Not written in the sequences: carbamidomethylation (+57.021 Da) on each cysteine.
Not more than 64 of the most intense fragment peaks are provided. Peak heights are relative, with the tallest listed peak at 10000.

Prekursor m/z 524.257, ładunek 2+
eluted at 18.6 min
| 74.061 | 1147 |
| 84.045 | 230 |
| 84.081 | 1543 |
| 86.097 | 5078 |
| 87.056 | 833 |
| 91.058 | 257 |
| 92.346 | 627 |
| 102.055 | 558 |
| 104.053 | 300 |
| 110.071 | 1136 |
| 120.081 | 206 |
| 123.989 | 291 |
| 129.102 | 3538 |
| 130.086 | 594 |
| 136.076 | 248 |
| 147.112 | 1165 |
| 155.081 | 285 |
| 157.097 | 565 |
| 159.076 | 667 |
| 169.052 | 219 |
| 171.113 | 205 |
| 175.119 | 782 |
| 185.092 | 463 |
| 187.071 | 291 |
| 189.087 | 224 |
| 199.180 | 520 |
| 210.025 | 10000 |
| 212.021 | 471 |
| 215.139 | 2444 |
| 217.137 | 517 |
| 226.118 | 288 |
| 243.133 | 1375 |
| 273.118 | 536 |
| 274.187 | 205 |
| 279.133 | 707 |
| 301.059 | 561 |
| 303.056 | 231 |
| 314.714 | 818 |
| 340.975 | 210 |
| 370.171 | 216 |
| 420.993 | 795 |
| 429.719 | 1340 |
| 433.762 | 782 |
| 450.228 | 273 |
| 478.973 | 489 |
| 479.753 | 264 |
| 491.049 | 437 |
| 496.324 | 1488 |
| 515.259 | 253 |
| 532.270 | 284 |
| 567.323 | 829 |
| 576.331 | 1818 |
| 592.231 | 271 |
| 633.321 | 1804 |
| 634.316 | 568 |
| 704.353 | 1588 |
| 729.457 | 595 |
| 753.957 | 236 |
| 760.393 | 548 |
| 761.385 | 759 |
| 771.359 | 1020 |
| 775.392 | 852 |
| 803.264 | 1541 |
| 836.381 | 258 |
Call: TGNAATEEVR
Match probability: 0.90
Mods: none; Elemental formula: C41H70N14O18; Theoretical neutral mass: 1046.4993 Da; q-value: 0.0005; Protein: Collagen alpha-1(XII) chain (COL12A1, Q99715); Protein positions: 805-814; Organism: Homo sapiens; Precursor neutral mass: 1046.499 Da; Cleavage: one end was not made by the enzyme; Stretches of unproven order: T1-G2
Assignments: {"y(5)": 633.321, "y(6)": 704.353, "a(1)": 74.061, "y(7)": 775.392, "N immonium": 87.056, "y(1)": 175.119, "b(2)": 159.076, "E immonium": 102.055, "b(3)": 273.118, "y(4)": 532.270, "E-H2O immonium": 84.045, "y(2)": 274.187}

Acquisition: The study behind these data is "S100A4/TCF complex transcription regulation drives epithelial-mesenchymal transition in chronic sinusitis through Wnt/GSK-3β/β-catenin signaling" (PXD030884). Species: Homo sapiens. Label-free proteomic comparison of nasal mucosal tissue from patients with chronic rhinosinusitis and matched non-CRS control subjects, to find differentially expressed proteins linked to epithelial-mesenchymal transition. Only one CRS patient run is present in this deposit. Conditions of this sample: material: nasal mucosa tissue; clinical group: chronic rhinosinusitis. The proteins underwent trypsin digestion. Instrument: Q Exactive HF (fragmentation by HCD).